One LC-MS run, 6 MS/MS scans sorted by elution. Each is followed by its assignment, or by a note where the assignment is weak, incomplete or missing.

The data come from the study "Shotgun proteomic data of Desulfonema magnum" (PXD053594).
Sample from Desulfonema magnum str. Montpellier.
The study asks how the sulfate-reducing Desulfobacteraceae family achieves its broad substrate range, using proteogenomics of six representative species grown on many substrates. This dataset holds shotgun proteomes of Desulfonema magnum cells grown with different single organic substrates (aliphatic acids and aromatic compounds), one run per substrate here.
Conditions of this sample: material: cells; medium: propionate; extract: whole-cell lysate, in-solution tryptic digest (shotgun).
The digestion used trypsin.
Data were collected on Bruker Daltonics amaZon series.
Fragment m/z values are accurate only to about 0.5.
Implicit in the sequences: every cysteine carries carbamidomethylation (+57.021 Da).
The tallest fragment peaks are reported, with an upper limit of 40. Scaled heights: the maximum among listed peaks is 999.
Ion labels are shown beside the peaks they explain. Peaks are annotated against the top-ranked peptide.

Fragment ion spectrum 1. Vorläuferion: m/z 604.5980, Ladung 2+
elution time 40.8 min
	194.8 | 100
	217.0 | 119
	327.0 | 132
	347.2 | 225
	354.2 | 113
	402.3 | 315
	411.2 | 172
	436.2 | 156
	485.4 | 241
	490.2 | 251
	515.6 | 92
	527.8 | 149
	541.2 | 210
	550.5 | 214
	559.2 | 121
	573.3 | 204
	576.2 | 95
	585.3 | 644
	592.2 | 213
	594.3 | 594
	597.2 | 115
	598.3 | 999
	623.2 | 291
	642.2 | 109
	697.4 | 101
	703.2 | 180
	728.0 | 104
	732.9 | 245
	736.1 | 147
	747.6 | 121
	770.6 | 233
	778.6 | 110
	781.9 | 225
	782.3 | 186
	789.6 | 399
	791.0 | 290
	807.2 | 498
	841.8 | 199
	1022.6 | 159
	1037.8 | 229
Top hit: unknown
Neutral mass: 1207.181 Da

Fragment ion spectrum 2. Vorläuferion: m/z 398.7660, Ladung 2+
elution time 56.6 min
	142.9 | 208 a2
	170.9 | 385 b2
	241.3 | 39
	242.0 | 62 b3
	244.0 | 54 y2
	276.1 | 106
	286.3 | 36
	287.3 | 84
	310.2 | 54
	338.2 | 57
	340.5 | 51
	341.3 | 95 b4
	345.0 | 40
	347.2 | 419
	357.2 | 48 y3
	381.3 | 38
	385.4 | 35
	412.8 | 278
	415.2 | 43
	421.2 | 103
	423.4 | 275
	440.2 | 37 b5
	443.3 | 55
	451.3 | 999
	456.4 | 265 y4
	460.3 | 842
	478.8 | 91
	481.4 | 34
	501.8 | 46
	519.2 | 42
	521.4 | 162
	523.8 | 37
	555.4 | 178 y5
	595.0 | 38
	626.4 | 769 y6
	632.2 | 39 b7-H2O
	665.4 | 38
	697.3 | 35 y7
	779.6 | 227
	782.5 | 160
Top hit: VAAVVIPK
Match probability: 95%
Other candidates: none
Mass error: -5.5 ppm; Share of listed intensity explained: 33%; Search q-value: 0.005; Protein: AMP-dependent synthetase/ligase (dnm_067740, A0A975BSC3); Neutral mass: 795.517 Da

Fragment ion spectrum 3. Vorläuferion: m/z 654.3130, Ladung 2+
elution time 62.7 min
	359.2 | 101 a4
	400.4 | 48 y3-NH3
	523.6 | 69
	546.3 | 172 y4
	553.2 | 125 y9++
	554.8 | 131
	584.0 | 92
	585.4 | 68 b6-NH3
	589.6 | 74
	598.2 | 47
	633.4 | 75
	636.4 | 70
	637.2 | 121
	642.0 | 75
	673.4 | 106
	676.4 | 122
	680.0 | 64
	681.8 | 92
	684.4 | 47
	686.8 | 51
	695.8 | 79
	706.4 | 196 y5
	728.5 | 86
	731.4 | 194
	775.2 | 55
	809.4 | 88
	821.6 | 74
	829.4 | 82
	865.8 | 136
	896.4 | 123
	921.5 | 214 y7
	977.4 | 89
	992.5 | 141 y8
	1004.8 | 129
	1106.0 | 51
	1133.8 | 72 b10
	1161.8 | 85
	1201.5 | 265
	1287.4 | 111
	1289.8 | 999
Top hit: MALATNCEIER
Match probability: 95%
Other candidates: none
Mass error: +8.0 ppm; Share of listed intensity explained: 23%; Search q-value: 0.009; Protein: Aspartyl/glutamyl-tRNA(Asn/Gln) amidotransferase subunit B (gatB, A0A975BSE1); Neutral mass: 1306.611 Da

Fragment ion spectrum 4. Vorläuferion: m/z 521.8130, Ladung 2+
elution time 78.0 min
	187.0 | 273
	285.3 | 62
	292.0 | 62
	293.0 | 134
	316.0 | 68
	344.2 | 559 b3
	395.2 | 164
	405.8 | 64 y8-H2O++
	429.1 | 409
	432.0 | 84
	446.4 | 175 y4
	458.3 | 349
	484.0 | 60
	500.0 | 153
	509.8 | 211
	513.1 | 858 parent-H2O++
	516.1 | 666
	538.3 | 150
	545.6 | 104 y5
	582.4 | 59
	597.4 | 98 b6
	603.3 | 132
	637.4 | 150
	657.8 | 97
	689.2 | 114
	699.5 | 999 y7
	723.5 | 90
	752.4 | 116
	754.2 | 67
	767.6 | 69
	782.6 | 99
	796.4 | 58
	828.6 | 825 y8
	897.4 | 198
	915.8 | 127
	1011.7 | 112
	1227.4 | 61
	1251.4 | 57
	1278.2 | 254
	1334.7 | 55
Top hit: TLEPGVVSLK
Match probability: 65%
Other candidates: anything else 35%
Neutral mass: 1041.611 Da

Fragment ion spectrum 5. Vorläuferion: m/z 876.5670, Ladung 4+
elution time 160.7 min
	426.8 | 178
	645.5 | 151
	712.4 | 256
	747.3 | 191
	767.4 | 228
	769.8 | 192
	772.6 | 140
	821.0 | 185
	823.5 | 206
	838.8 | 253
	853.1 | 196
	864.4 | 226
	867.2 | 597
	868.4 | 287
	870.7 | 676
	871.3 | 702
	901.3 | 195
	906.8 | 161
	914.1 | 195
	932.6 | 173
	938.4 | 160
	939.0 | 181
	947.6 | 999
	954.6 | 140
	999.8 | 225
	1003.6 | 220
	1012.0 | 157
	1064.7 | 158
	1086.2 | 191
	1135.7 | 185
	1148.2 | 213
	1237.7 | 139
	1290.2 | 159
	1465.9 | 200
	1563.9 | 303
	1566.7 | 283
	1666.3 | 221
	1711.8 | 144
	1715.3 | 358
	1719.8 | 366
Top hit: unidentified
Neutral mass: 3502.239 Da

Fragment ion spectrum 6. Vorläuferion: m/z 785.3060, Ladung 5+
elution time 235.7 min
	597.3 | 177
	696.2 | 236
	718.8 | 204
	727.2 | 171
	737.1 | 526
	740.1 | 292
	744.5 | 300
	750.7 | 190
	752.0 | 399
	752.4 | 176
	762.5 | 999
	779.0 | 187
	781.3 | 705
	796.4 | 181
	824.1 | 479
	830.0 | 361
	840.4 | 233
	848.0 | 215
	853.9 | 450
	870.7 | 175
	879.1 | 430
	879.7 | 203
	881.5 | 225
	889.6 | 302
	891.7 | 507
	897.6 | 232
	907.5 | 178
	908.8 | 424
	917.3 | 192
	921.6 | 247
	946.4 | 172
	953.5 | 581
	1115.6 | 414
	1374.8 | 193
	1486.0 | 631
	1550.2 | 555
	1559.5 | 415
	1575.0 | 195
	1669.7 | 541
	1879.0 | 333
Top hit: unknown
Neutral mass: 3921.494 Da